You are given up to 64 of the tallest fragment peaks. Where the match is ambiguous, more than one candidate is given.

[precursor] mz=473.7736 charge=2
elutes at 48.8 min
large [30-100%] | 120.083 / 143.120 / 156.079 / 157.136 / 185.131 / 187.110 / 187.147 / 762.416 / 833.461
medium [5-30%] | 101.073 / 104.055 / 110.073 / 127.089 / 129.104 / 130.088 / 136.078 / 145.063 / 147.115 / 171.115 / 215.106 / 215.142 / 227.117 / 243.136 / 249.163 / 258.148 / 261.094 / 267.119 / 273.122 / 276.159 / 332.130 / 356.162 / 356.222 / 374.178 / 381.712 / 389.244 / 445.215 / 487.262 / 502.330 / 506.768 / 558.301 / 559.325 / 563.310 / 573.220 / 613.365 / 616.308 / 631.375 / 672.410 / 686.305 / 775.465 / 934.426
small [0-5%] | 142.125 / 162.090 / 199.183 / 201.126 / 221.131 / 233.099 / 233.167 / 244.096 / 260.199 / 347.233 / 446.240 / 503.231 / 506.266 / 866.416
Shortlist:
* LAMELLEK - 0.99
Calculated mass: 945.5205 Da | Error: +12.8 ppm | Explained intensity: 50% | Backbone bonds with an ion: 7 of 7
Peak assignments: imm M (104.055) | y1-H2O+ (129.104) | y1-NH3+ (130.088) | y1+ (147.115) | a2+ (157.136) | b2+ (185.131) | y2-H2O+ (258.148) | y2+ (276.159) | internal AME (332.130) | internal ELL (356.222) | internal MEL (374.178) | y6++ (381.712) | y3+ (389.244) | b4+ (445.215) | internal MELL (487.262) | y4+ (502.330) | b5+ (558.301) | y5-H2O+ (613.365) | y5+ (631.375) | y6+ (762.416) | y7+ (833.461)

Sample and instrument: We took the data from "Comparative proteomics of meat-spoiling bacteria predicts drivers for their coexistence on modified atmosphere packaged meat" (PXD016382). Recorded for this sample: material: bacterial cells; medium: meat simulation medium; time: exponential growth phase. The peptides come from proteins digested with trypsin. Mass spectrometer Q Exactive HF-X, fragmentation HCD.